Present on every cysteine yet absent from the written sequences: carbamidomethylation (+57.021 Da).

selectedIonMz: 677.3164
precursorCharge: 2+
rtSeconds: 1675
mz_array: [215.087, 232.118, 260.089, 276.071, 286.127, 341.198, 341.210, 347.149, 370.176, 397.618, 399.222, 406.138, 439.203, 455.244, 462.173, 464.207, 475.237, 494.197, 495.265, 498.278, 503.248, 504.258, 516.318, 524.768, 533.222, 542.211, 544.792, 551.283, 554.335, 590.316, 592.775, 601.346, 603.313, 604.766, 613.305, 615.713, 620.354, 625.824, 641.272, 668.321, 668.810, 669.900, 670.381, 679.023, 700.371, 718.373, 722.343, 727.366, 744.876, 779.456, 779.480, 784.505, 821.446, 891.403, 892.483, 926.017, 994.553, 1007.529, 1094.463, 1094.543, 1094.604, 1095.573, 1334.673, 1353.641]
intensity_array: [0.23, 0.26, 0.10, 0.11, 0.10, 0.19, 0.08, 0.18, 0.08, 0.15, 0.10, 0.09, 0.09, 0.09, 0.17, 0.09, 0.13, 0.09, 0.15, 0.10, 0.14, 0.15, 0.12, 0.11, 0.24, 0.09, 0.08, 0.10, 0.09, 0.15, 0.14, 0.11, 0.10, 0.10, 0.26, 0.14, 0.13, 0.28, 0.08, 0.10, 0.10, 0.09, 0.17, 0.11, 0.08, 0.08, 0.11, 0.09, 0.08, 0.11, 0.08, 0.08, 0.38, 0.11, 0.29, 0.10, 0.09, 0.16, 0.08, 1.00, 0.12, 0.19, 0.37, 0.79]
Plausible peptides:
  CVSDAGYFIHGK - firm, 99%
Chemical formula: C60H88N16O18S | Calculated mass: 1352.6183 Da | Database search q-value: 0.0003 | Order taken from the database: C1-V2, G6-Y7, F8-I9, H10-K12
Peak assignments:
- a2, 232.118
- y3, 341.198
- b3, 347.149
- int. AGYF, 439.203
- int. FIHG, 455.244
- b4, 462.173
- y9++, 504.258
- y5, 601.346
- p-H2O++, 668.321
- p-NH3++, 668.810
- y7, 821.446
- y8, 892.483
- y10, 1094.543
- p, 1353.641

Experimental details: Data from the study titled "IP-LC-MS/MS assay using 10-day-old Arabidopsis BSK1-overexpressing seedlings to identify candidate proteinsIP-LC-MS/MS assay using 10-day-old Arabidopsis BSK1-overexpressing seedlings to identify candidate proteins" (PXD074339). The sample material stems from Arabidopsis thaliana. Experimental condition: material: seedlings; time: 10 days; extract: anti-GFP immunoprecipitation. Proteolysis: trypsin. The fragmentation method was CID, and the measurements were made on timsTOF Pro.